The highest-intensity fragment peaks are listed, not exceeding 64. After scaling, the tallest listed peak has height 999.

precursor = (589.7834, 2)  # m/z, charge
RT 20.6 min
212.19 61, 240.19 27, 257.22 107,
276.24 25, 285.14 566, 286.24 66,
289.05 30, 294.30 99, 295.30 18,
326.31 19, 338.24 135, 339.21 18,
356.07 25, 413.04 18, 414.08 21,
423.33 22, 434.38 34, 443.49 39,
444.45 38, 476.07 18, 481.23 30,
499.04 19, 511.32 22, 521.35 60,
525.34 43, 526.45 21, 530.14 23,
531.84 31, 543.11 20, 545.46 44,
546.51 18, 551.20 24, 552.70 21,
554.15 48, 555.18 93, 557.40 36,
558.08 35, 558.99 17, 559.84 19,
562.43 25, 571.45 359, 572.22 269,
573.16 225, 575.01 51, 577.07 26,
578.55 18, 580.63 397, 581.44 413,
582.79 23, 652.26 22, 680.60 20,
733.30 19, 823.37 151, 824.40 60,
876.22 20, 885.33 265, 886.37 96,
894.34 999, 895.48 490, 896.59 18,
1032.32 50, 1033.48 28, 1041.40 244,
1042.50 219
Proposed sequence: HFAGNTQEFK
How sure: 99%
PTMs: none | Elemental formula: C53H75N15O16 | Calculated mass: 1177.5516 Da | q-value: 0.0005 | From protein: Beta-glucosidase (SAMN02745229_00733, A0A1M5U735) | Residues: 626-635 | Precursor neutral mass: 1177.552 Da
Interpreted peaks: y2+ (294.30); y4+ (551.20); y5+ (652.26); y7+ (823.37); y8+ (894.34); y9+ (1041.40); y9++ (521.35); b2+ (285.14); b3+ (356.07); b8+ (885.33); b9+ (1032.32); b3-H2O+ (338.24); a2+ (257.22); prec-H2O++ (580.63); y7+ 13C (824.40); b8+ 13C (886.37); y8+ 13C (895.48); b9+ 13C (1033.48)

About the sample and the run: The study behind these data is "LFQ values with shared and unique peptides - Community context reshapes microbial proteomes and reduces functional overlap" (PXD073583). Experimental condition: medium: YCFA medium. The peptides result from digestion with trypsin. MS/MS fragmentation: CID. MS2 resolution: low (0.5 m/z tolerance).